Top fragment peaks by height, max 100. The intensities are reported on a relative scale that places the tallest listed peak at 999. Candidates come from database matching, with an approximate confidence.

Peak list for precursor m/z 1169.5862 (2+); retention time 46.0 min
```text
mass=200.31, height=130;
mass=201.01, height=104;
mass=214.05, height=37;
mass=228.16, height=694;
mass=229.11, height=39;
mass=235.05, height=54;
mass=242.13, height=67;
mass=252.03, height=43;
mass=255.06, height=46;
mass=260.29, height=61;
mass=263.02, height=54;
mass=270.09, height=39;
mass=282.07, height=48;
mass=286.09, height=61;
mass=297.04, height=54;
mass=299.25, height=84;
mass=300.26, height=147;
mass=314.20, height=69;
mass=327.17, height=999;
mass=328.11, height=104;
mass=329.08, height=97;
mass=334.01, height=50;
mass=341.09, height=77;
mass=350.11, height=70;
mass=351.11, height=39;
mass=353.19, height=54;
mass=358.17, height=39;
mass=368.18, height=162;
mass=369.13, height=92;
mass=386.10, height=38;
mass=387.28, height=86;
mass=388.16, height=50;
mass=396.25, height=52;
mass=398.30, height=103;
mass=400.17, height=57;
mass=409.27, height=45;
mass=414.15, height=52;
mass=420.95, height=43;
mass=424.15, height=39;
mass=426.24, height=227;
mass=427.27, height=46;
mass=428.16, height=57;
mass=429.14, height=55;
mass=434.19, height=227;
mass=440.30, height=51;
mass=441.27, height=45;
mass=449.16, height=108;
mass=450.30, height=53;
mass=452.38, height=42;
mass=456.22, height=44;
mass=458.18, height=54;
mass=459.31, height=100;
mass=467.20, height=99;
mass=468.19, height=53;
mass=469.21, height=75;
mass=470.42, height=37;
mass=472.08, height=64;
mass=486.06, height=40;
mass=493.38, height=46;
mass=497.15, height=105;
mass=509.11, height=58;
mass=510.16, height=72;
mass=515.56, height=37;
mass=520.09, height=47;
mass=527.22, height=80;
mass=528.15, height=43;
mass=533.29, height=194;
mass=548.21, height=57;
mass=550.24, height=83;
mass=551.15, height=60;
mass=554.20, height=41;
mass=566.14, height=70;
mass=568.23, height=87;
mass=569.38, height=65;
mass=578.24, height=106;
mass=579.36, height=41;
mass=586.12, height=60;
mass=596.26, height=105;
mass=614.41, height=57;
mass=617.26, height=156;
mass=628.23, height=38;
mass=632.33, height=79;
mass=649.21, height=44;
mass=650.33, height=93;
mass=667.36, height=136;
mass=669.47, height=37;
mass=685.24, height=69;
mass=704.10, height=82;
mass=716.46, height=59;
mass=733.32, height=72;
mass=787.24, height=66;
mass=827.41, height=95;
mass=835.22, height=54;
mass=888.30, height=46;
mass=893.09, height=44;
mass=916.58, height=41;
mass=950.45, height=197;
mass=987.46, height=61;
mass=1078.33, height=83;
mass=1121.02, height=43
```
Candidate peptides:
1) NIVVTSAPDSEFQGC[Carbamidomethyl]TVVSSLK | 0.99
Mods: carbamidomethylation on C15
Elemental formula: C100H164N26O36S
Calculated mass: 2337.1522 Da
Backbone bonds with an ion: 11 of 21
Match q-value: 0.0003
From protein: Dihydrofolate reductase (dfrA, P11045)
Protein positions: 59-80
Species: Bacillus subtilis
Residues whose order the peaks leave open: N1-I2, S6-A7, P8-Q13, G14-C15, L21-K22
Ions assigned:
mz,ion
260.29,y2
434.19,y4
533.29,y5
632.33,y6
733.32,y7
950.45,y9
827.41,y15^2
228.16,b2
327.17,b3
426.24,b4
527.22,b5
242.13,y2-H2O
409.27,b4-NH3
510.16,b5-NH3
596.26,b6-H2O
667.36,b7-H2O
299.25,a3
398.30,a4
427.27,b4 13C

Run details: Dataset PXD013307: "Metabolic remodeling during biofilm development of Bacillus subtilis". Taxon: Bacillus subtilis subsp. subtilis NCIB 3610 = ATCC 6051 = DSM 10. Experimental condition: strain: NCIB 3610; material: pellicle biofilm cells; time: 32 h. The digesting enzyme was trypsin. For these spectra the fragmentation method was HCD. Fragment tolerance: 0.5 m/z.